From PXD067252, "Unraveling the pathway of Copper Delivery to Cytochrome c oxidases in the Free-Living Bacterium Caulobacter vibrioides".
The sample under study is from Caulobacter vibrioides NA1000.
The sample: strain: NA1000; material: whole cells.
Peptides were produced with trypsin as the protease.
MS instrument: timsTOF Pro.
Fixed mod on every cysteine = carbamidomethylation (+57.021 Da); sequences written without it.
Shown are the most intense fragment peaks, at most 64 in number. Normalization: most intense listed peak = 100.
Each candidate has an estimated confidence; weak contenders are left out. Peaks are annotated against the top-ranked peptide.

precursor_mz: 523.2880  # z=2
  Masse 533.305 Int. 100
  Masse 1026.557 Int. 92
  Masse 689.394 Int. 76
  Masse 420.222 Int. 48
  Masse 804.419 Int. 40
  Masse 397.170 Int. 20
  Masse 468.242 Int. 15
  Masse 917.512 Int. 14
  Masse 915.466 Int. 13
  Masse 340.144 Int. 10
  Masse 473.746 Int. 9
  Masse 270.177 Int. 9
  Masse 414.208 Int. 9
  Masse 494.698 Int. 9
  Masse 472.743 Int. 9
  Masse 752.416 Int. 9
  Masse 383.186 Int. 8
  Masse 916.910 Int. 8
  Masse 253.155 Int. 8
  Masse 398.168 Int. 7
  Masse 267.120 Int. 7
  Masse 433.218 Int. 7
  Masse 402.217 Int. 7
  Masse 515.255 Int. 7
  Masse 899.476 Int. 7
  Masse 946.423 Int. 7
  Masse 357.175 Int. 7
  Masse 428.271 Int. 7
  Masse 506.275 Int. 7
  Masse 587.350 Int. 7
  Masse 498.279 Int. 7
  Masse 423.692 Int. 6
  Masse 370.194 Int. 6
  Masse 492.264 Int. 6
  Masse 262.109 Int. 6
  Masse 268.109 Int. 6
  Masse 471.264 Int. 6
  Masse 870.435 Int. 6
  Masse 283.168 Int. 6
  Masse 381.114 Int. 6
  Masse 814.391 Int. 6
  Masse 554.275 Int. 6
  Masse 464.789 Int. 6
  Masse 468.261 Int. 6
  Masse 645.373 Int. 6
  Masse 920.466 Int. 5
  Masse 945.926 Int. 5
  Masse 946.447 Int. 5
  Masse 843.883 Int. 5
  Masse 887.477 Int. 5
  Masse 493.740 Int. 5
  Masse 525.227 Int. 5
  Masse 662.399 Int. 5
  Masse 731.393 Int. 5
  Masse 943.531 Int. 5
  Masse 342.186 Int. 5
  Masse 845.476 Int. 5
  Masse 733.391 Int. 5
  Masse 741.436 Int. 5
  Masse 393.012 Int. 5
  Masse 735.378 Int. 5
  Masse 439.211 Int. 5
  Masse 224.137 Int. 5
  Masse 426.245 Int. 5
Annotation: y(5) = 533.305, y(7) = 689.394, y(4) = 420.222, y(8) = 804.419, b(4)-NH3 = 397.170, y(9) = 917.512, b(3)-NH3 = 340.144, y(4)-H2O = 402.217, b(3) = 357.175, b(2)-H2O = 224.137
Matches:
  QLDGVLSSAR (firm)
PTMs: none
Calculated mass: 1044.5564 Da
Explained intensity: 43%
Cleavages seen: 5 of 9
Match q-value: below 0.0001
Organism: Caulobacter vibrioides
Order not shown by the fragments: G4-V5, S7-R10